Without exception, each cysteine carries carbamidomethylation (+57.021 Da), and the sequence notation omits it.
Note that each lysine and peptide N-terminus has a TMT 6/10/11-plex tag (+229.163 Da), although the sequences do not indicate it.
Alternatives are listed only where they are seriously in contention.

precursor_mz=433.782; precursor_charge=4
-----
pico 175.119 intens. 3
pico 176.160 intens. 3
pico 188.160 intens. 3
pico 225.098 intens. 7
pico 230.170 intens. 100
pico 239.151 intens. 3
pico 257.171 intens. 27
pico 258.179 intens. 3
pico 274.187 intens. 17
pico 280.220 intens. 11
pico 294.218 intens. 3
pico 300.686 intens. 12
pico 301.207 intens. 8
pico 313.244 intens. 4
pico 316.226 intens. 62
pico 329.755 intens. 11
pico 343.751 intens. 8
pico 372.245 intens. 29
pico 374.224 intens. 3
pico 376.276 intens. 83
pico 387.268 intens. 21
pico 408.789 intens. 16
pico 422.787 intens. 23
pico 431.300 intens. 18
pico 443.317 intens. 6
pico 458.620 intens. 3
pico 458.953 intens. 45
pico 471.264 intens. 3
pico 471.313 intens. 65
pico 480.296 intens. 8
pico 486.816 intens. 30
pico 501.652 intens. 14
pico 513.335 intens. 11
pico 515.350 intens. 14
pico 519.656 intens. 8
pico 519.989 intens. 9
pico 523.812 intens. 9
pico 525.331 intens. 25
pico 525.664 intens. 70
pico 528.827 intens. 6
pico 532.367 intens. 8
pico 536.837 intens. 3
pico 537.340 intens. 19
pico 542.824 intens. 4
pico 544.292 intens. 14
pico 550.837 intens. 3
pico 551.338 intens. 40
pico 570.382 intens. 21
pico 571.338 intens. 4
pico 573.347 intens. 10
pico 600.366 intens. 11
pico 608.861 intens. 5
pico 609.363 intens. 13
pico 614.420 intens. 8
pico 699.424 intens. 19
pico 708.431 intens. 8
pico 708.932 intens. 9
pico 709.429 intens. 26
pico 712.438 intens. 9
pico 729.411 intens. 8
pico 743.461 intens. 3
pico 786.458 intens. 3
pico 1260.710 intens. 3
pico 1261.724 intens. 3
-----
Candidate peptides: {"KVSAQEVRK": 0.99}
Modifications: only the fixed ones
Theoretical neutral mass: 1731.0975 Da
Intensity explained: 40%
Bonds covered: 7 of 8
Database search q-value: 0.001
Taxon: Homo sapiens
Order not fixed by the main ion series: V7-R8
Peak annotations:
ion	m/z
tag ion	230.170
y2-17^2	258.179
b1^2	294.218
y3^2	316.226
b2^2	343.751
y1	376.276
b3^2	387.268
b4^2	422.787
y6^2	480.296
b5^2	486.816
y2-17	515.350
y7^2	523.812
b6-17^2	542.824
b6^2	551.338
y8^2	573.347
y3-17	614.420
y4-17	743.461

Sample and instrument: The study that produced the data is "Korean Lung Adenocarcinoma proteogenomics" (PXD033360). Derived from Homo sapiens. The sample: material: lung tissue; clinical group: never-smoker lung adenocarcinoma without EGFR or ALK alteration; extract: tryptic peptides, high-pH reversed-phase fraction, global proteome; fraction: 19. Proteins were digested with trypsin. The instrument was Q Exactive, and the fragmentation method was HCD.